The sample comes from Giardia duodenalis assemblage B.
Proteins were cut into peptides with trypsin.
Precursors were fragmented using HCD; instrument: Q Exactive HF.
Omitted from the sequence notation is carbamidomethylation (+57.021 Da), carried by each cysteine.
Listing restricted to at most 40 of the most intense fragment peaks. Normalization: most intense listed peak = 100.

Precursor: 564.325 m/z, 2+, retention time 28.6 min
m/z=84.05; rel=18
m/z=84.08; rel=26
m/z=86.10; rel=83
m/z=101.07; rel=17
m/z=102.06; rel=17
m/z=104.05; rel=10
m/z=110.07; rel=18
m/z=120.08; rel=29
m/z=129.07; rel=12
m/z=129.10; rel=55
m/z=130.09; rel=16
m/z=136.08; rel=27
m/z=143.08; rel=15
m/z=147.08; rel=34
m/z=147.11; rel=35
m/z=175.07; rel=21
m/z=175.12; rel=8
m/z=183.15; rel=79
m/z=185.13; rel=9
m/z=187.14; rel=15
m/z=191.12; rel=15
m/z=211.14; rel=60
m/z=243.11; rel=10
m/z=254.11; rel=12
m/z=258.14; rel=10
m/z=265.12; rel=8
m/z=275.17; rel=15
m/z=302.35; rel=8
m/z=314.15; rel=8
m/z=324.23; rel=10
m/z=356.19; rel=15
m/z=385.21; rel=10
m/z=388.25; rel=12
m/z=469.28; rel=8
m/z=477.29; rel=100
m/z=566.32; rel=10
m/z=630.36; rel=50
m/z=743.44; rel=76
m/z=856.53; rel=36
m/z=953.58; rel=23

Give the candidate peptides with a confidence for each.
SSPLINQLQK (confidence 0.99)

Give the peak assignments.
147.11: y1 | 275.17: y2 | 388.25: y3 | 630.36: y5 | 743.44: y6 | 856.53: y7 | 953.58: y8 | 477.29: y8^2 | 175.07: b2 | 385.21: b4 | 129.10: y1-H2O | 130.09: y1-NH3 | 258.14: y2-NH3 | 254.11: b3-H2O | 147.08: a2 | 183.15: PL-CO internal | 211.14: PL internal | 243.11: NQ internal | 324.23: PLI internal | 356.19: INQ internal | 469.28: LINQ internal | 566.32: PLINQ internal | 84.05: imm Q-NH3 | 84.08: imm K-NH3 | 86.10: imm L/I | 101.07: imm Q

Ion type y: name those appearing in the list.
y1, y2, y3, y5, y6, y7 and y8.

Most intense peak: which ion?
m/z 477.29 corresponds to y8^2, i.e. the last 8 residues (PLINQLQK), charge 2+.

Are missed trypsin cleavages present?
None.